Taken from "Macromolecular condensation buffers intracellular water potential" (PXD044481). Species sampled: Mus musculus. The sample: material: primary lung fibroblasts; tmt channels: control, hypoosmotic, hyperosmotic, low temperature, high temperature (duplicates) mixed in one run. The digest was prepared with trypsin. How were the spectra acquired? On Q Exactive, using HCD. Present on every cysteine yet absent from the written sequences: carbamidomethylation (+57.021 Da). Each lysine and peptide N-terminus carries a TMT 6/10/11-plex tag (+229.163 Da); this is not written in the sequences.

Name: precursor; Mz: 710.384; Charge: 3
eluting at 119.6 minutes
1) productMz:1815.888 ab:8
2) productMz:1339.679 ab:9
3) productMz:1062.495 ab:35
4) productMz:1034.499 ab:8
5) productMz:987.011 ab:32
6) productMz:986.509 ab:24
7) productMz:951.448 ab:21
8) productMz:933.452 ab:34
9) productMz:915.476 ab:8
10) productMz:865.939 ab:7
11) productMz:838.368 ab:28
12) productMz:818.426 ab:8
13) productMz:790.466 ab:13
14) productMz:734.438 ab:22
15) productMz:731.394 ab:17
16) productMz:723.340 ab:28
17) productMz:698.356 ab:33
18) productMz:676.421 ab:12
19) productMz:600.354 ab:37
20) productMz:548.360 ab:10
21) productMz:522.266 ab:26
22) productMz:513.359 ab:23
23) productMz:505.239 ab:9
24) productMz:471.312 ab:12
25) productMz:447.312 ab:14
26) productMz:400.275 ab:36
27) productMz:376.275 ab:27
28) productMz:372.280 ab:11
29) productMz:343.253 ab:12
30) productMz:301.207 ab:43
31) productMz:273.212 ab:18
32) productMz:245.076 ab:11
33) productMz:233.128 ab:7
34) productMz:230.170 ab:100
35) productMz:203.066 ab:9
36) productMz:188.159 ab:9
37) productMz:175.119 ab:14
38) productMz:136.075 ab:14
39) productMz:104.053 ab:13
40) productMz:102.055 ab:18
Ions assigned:
376.275: y1 +K
447.312: y2 +A
548.360: y3 +T
734.438: y4 +W
1339.679: y10
301.207: b1 +A
400.275: b2 +V
513.359: b3 +I
676.421: b4 +Y
790.466: b5 +N
273.212: a1
372.280: a2
136.075: Imm-Y
230.170: whole tag
Rank 1: AVIYNPATQADWTAK with a sodium ion in place of a proton (+21.982 Da); the site is not settled 90%
Protein: Myosin-10 (Myh10, Q61879)